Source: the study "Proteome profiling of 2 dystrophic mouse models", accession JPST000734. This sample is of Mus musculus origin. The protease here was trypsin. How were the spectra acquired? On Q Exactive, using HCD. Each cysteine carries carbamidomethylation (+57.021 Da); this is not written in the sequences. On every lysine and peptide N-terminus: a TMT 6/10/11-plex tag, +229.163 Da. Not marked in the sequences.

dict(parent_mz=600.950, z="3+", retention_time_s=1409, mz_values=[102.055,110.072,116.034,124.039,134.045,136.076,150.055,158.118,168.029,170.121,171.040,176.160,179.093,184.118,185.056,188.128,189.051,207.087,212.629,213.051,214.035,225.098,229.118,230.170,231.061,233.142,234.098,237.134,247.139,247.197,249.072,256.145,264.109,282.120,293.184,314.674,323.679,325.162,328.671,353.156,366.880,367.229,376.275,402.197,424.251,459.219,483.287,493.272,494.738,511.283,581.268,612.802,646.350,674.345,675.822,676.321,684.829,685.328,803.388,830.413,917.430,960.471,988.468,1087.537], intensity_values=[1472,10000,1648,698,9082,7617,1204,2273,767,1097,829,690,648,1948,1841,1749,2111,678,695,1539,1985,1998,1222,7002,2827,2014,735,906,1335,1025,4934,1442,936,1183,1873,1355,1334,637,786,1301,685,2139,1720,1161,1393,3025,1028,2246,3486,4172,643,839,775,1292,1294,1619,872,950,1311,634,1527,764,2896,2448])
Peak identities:
102.055	Imm-E
110.072	Imm-H
116.034	y1-18
134.045	y1
136.076	Imm-Y
184.118	b1^2+
207.087	int. HS-18
212.629	b2^2+
225.098	int. HS
229.118	int. LD
230.170	whole tag
231.061	y2-18
237.134	int. VH
247.139	b3-18^2+
249.072	y2
256.145	b3^2+
264.109	int. HSG-18
282.120	int. HSG
328.671	b4-18^2+
353.156	int. HSGA
367.229	b1
402.197	b5^2+
424.251	b2
459.219	b6^2+
483.287	a3
493.272	b3-18
494.738	b7^2+
511.283	b3
612.802	b9^2+
646.350	a4
674.345	b4
675.822	b11-18^2+
676.321	b11-17^2+
684.829	b11^2+
685.328	b11^2+ 13C
803.388	b5
917.430	b6
960.471	a7
988.468	b7
1087.537	b8
Matches:
#1 HGSYENAVHSGALDD - 99%
Modifications: only the fixed ones | Molecular formula: C73[13C]4H114N21[15N]O28 | Backbone bonds with an ion: 12 of 14 | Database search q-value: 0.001